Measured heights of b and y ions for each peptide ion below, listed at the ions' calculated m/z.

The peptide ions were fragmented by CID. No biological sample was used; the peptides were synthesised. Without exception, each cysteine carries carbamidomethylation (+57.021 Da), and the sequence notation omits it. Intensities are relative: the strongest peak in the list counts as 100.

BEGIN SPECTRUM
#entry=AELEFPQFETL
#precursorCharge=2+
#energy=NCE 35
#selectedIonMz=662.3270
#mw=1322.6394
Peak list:
201.087[4] "b2"
233.150[6] "y2"
314.171[7] "b3"
362.192[2] "y3"
443.214[20] "b4"
509.261[9] "y4"
590.282[85] "b5"
637.319[4] "y5"
687.335[3] "b6"
734.372[100] "y6"
815.393[7] "b7"
881.440[36] "y7"
962.462[9] "b8"
1010.483[3] "y8"
1091.504[10] "b9"
1192.552[3] "b10"
END SPECTRUM

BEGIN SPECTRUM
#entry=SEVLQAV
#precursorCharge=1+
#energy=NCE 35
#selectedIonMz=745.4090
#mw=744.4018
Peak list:
217.082[1] "b2"
316.150[9] "b3"
317.182[6] "y3"
429.234[12] "b4"
430.266[8] "y4"
529.334[8] "y5"
557.293[32] "b5"
628.330[100] "b6"
END SPECTRUM

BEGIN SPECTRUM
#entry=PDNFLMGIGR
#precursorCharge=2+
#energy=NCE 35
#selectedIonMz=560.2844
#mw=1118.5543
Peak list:
175.119[3] "y1"
213.087[15] "b2"
232.140[24] "y2"
327.130[21] "b3"
345.224[7] "y3"
402.246[74] "y4"
454.245[1] "y8 2+"
474.198[27] "b4"
533.286[100] "y5"
587.282[20] "b5"
646.370[69] "y6"
718.323[28] "b6"
775.344[5] "b7"
793.439[25] "y7"
888.428[9] "b8"
907.482[39] "y8"
945.450[1] "b9"
1022.509[12] "y9"
END SPECTRUM

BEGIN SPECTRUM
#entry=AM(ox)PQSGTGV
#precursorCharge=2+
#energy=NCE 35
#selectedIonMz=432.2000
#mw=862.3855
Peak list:
175.108[25] "y2"
219.080[12] "b2"
276.155[19] "y3"
333.177[31] "y4"
420.209[100] "y5"
444.191[62] "b4"
531.223[38] "b5"
588.245[25] "b6"
645.320[12] "y7"
689.292[69] "b7"
746.314[25] "b8"
END SPECTRUM

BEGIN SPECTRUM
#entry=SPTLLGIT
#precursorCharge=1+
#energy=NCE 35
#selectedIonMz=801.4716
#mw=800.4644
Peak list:
399.224[4] "b4"
512.308[16] "b5"
516.339[2] "y5"
569.329[22] "b6"
682.413[100] "b7"
END SPECTRUM

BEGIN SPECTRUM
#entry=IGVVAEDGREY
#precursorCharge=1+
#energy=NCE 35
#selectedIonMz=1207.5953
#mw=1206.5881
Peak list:
440.287[1] "b5"
467.225[1] "y3"
524.246[100] "y4"
569.329[1] "b6"
639.273[22] "y5"
684.356[3] "b7"
768.316[4] "y6"
839.353[6] "y7"
897.479[31] "b9"
938.421[5] "y8"
1026.521[35] "b10"
1037.490[7] "y9"
1094.511[3] "y10"
END SPECTRUM

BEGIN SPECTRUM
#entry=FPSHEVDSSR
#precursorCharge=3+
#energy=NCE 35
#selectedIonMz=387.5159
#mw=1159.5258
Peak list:
245.128[3] "b2"
262.151[2] "y2"
299.635[5] "b5 2+"
349.183[14] "y3"
406.682[5] "b7 2+"
415.194[4] "y7 2+"
450.198[2] "b8 2+"
458.710[22] "y8 2+"
464.210[16] "y4"
469.219[3] "b4"
507.236[100] "y9 2+"
563.278[4] "y5"
598.262[2] "b5"
692.321[2] "y6"
END SPECTRUM

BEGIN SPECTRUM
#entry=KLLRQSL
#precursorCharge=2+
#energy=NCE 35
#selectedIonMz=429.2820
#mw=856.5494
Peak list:
219.134[5] "y2"
242.186[5] "b2"
355.270[28] "b3"
363.735[13] "b6 2+"
365.235[5] "y6 2+"
503.294[18] "y4"
511.371[5] "b4"
616.378[92] "y5"
639.430[3] "b5"
726.462[3] "b6"
729.462[100] "y6"
END SPECTRUM

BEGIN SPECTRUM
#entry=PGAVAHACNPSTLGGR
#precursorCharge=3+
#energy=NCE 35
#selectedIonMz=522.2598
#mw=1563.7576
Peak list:
155.081[5] "b2"
175.119[3] "y1"
201.627[3] "y4 2+"
226.119[8] "b3"
232.140[10] "y2"
267.145[15] "b6 2+"
289.162[29] "y3"
295.666[2] "y6 2+"
302.664[10] "b7 2+"
325.187[12] "b4"
344.193[37] "y7 2+"
382.679[27] "b8 2+"
396.224[14] "b5"
401.214[5] "y8 2+"
402.246[37] "y4"
439.701[58] "b9 2+"
481.230[8] "y9 2+"
488.227[15] "b10 2+"
503.294[98] "y5"
516.748[5] "y10 2+"
531.743[7] "b11 2+"
533.283[15] "b6"
582.267[10] "b12 2+"
585.278[14] "y11 2+"
590.326[31] "y6"
604.320[14] "b7"
620.796[31] "y12 2+"
638.809[5] "b13 2+"
667.320[20] "b14 2+"
670.330[25] "y13 2+"
687.378[100] "y7"
695.830[7] "b15 2+"
705.849[34] "y14 2+"
734.360[98] "y15 2+"
764.351[8] "b8"
801.421[25] "y8"
878.394[34] "b9"
961.452[10] "y9"
1032.489[10] "y10"
END SPECTRUM